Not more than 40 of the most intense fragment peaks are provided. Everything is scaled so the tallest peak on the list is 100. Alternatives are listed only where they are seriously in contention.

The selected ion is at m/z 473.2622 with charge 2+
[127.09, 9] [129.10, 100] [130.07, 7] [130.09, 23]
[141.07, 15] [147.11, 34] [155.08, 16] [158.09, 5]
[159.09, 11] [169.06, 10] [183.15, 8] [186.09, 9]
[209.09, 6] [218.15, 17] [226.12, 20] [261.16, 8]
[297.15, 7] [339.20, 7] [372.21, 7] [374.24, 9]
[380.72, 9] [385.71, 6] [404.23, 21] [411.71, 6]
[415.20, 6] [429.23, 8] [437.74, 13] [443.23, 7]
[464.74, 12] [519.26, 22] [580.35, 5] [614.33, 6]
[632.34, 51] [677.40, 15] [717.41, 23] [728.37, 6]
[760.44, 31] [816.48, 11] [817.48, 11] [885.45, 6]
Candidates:
- ANKLDWAK	firm
Mods: none; Molecular formula: C43H68N12O12; Calculated mass: 944.5080 Da; Mass error: +2.0 ppm; Matched intensity: 68%; Cleavages seen: 7 of 7; Protein's organism: Saccharomyces cerevisiae; Cleavage: one end was not made by the enzyme
Assigned peaks: y1-H2O at 129.10 | y5 at 632.34 | y1 at 147.11 | y6 at 760.44 | y1-NH3 at 130.09 | y4 at 519.26 | y3 at 404.23 | y2 at 218.15 | y7^2 at 437.74 | p-NH3^2 at 464.74 | Imm-W at 159.09 | b2-NH3 at 169.06 | y6^2 at 380.72 | b2 at 186.09 | y7-NH3^2 at 429.23 | b3-NH3 at 297.15 | y6-NH3^2 at 372.21 | y5-H2O at 614.33 | internal LDW at 415.20 | b6 at 728.37 | a2 at 158.09

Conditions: Biological source: Saccharomyces cerevisiae. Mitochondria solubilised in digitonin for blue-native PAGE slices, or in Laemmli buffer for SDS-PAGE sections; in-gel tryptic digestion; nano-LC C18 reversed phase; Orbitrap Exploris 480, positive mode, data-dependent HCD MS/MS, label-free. Experimental condition: material: mitochondria. The protein sample was treated with trypsin for digestion. Measured on Orbitrap Exploris 480.